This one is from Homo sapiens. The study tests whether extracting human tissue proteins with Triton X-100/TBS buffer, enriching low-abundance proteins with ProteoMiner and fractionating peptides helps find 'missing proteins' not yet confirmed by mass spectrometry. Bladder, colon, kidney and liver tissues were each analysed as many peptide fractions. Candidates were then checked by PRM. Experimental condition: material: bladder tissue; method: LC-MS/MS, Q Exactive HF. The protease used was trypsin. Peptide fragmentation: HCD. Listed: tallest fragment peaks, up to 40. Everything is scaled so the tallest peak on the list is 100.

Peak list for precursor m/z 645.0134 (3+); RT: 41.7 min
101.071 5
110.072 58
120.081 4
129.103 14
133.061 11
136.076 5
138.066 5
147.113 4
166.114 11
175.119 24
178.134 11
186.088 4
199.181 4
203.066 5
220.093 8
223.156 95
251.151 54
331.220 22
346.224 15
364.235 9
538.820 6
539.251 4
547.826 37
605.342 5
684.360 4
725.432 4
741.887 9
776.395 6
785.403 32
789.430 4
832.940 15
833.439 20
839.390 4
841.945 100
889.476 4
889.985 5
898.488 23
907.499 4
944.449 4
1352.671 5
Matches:
1. HIISGSEDHTLVVVDRR	99%
Modified residues: none
Backbone bonds with an ion: 9 of 16
Taxon: Homo sapiens
Observed mass: 1932.018 Da
Order not shown by the fragments: G5-E7, H9-T10, L11-D15
Peak identities:
* 110.072 = Imm-H
* 166.114 = y2++
* 175.119 = y1+
* 223.156 = a2+
* 251.151 = b2+
* 331.220 = y2+
* 346.224 = b3-H2O+
* 364.235 = b3+
* 538.820 = y9-H2O++
* 539.251 = b10++
* 547.826 = y9++
* 605.342 = y10++
* 741.887 = y13++
* 776.395 = y14-H2O++
* 785.403 = y14++
* 832.940 = y15-H2O++
* 833.439 = y15-NH3++
* 839.390 = b8+
* 841.945 = y15++
* 889.476 = y16-H2O++
* 889.985 = y16-H2O++ M+1
* 898.488 = y16++